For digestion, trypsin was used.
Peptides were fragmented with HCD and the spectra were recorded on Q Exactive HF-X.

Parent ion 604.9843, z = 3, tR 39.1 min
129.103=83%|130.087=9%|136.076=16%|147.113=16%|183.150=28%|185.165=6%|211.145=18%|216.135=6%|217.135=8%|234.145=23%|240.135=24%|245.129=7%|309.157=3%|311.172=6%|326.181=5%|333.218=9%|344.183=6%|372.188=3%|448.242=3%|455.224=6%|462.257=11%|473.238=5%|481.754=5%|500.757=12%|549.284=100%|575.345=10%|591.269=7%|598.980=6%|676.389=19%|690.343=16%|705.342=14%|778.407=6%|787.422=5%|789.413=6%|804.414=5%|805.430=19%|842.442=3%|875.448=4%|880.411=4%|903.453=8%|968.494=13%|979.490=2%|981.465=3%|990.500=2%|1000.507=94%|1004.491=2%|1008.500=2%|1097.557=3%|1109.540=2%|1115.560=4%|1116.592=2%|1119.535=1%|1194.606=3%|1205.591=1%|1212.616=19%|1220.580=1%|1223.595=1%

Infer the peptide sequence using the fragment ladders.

Precursor m/z 604.9843, charge 3+, neutral mass 1811.931 Da.

Here is the y series, read from the C-terminus and starting from water plus a proton (19.018):
y1 147.113: +128.095 = K
y2 234.145: +87.032 = S
y3 333.218: +99.073 = V
y4 462.257: +129.039 = E
y5 575.345: +113.088 = L/I
y6 676.389: +101.044 = T
y7 805.430: +129.041 = E
y8 968.494: +163.064 = Y
y9 1115.560: +147.066 = F
y10 1212.616: +97.056 = P
Final y -> MH+: 600.32 = a gap, not read here

The b ladder begins at 1.007 (a proton) and is read from the N-terminus:
b(n) 372.188: +371.181 = a gap, not read here
b(n) 473.238: +101.050 = T

Joining the ladders at b 473.238 and y 1212.616: 128.09 = K

Combined: <371.181>TKPFYETLEVSK. These steps give only the mass of each gap. Mass does not tell L from I, so L stands for either.

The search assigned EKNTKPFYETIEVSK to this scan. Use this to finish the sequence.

Gap 371.181 -> EKN (371.180)
The whole peptide comes to 1811.931 Da, against 1811.931 measured.

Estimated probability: 99%
Assigned peaks: 147.113: y_1 +K, 234.145: y_2 +S, 333.218: y_3 +V, 462.257: y_4 +E, 575.345: y_5 +I, 676.389: y_6 +T, 805.430: y_7 +E, 968.494: y_8 +Y, 1115.560: y_9 +F, 1212.616: y_10 +P, 778.407: y_13²⁺ +NTK, 372.188: b_3 +EKN, 473.238: b_4 +T, 129.103: y_1-H2O, 130.087: y_1-NH3, 216.135: y_2-H2O, 787.422: y_7-H2O, 1097.557: y_9-H2O, 549.284: y_9-H2O²⁺, 1194.606: y_10-H2O, 240.135: b_2-H2O, 455.224: b_4-H2O, 990.500: b_8-H2O, 598.980: prec-H2O³⁺, 217.135: PF-CO internal, 245.129: PF internal, 344.183: ETI internal, 136.076: immonium Y